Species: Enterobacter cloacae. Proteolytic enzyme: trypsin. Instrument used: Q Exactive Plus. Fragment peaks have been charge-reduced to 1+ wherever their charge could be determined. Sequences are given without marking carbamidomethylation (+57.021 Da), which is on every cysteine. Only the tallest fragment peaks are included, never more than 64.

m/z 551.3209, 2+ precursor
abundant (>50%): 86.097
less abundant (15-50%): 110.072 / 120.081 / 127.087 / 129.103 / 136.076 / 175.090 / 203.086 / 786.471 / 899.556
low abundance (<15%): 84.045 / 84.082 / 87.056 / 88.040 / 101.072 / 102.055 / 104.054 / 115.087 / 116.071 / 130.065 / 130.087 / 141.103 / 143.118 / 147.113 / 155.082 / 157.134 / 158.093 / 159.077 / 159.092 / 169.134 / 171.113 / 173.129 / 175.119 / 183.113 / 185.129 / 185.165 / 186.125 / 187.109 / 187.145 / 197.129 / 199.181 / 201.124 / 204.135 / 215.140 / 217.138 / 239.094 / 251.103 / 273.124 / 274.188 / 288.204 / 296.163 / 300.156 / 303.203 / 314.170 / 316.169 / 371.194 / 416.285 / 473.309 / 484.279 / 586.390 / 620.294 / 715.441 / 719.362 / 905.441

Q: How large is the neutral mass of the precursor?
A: Using (m/z − 1.00728) × 2, the mass is 1100.627 Da.

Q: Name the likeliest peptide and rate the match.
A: AMLAELGLVGK
Confidence in the match: secure

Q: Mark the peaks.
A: 86.10 is immonium L/I | 175.09 is a2+ | 786.47 is y8+ | 203.09 is b2+ | 899.56 is y9+ | 129.10 is y1-H2O+ | 715.44 is y7+ | 84.08 is immonium K-NH3 | 84.05 is immonium E-H2O | 157.13 is int(LA-CO) | 473.31 is y5+ | 204.14 is y2+ | 102.06 is immonium E | 185.13 is int(LA) | 303.20 is y3+ | 147.11 is y1+ | 171.11 is int(LG) | 316.17 is b3+ | 586.39 is y6+ | 104.05 is immonium M | 371.19 is int(AELG) | 130.09 is y1-NH3+ | 314.17 is int(LAE) | 143.12 is int(LG-CO) | 186.13 is y2-H2O+ | 416.29 is y4+ | 300.16 is int(ELG) | 187.11 is y2-NH3+ | 296.16 is int(LAE-H2O)

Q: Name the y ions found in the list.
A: y1, y2, y3, y4, y5, y6, y7, y8 and y9.